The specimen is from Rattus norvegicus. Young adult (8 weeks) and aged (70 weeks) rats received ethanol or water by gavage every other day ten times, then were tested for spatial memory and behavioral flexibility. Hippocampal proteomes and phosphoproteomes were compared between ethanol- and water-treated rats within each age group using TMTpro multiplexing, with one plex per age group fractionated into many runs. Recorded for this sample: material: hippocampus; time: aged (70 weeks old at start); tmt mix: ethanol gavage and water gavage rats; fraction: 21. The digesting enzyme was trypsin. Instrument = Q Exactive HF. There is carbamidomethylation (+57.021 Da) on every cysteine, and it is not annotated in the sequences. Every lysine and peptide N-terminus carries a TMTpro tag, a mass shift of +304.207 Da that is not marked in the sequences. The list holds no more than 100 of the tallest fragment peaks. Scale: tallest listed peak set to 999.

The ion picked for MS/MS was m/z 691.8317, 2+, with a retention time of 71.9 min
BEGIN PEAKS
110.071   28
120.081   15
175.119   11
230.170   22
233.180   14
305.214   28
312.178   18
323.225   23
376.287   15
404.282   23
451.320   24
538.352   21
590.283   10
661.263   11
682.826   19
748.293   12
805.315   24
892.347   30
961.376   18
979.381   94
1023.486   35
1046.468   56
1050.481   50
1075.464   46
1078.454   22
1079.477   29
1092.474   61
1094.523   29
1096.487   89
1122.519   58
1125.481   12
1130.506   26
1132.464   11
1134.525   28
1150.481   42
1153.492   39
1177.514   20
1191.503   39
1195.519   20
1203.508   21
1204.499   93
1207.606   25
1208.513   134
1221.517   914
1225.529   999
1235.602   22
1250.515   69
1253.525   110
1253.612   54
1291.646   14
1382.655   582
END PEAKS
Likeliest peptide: no reliable match
Measured neutral mass: 1381.649 Da